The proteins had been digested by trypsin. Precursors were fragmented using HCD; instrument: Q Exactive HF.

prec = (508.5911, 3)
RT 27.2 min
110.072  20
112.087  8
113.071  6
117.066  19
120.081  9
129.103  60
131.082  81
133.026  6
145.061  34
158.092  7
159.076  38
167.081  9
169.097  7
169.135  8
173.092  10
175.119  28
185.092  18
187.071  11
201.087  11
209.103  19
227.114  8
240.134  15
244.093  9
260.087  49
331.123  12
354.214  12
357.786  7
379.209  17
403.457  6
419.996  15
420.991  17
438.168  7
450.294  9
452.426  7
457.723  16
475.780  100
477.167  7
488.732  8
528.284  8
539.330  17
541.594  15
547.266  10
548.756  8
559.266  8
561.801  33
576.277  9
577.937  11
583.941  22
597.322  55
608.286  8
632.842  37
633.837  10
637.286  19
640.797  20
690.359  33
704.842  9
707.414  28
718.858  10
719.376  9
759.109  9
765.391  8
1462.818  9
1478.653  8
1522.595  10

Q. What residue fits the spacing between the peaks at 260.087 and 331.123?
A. Between the peaks lies a gap of 71.036, matching alanine (A), for which the residue mass is 71.037.

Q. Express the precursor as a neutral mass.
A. 1522.751 Da; that is (m/z − 1.00728) times 3.

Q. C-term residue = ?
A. R = arginine.

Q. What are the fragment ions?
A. [(475.780, "y9^2"), (597.322, "y12^2"), (260.087, "b3"), (159.076, "DA-CO internal"), (632.842, "y13^2"), (145.061, "b2"), (561.801, "y11^2"), (690.359, "y14^2"), (175.119, "y1"), (707.414, "y7"), (117.066, "a2"), (539.330, "y5"), (240.134, "APA internal"), (331.123, "b4"), (354.214, "y7^2"), (187.071, "DA internal"), (718.858, "y15^2"), (244.093, "GDA internal"), (112.087, "Imm-R-NH3"), (169.097, "PA internal"), (158.092, "y1-NH3")]

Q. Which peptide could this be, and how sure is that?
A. SGDAAGDSRPAPAPVR - confident, 99%

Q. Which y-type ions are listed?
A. y1, y5, y7, y9, y11, y12, y13, y14 and y15.